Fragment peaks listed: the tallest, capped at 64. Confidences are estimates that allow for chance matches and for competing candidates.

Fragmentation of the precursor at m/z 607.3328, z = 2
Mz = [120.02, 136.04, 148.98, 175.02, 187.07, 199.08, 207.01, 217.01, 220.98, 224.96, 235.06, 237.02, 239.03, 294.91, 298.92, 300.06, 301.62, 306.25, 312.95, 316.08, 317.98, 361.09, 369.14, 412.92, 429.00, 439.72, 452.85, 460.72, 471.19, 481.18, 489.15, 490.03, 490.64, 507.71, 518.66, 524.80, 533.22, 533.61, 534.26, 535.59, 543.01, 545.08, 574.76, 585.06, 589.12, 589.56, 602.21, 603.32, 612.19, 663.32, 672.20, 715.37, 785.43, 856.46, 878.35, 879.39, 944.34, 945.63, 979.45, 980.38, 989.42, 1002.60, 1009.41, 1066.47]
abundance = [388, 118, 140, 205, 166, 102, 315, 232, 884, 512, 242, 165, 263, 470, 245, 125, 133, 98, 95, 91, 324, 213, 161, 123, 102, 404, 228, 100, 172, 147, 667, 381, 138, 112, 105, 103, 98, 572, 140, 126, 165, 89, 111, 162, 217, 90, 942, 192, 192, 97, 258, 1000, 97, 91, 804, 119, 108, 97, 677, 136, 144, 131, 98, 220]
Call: FSTYIIKGER - 0.99
Modified residues: none | Calculated monoisotopic mass: 1212.6503 Da | Bonds covered: 8 of 9 | Organism: Cupriavidus necator | Stretches of unproven order: G8-E9
Marked peaks: 175.02 = y1 | 361.09 = y3 | 489.15 = y4 | 602.21 = y5 | 301.62 = y5^2 | 715.37 = y6 | 878.35 = y7 | 439.72 = y7^2 | 979.45 = y8 | 1066.47 = y9 | 533.61 = y9^2 | 235.06 = b2 | 612.19 = b5 | 217.01 = b2-H2O | 317.98 = b3-H2O | 207.01 = a2 | 471.19 = y4-H2O or a4 | 481.18 = b4-H2O or y8-H2O^2 | 136.04 = imm. Y | 603.32 = y5+i | 879.39 = y7+i | 980.38 = y8+i

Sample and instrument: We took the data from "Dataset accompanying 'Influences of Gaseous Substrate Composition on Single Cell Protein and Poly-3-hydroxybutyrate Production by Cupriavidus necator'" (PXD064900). Organism(s): Cupriavidus necator H16. Sample details: strain: H16 (ATCC 17699); material: cell pellet; medium: defined minimal medium DSM 55 modified. The protease here was trypsin. Instrument for these spectra: Orbitrap Fusion Lumos. The fragment scans are low resolution (about ±0.5 m/z).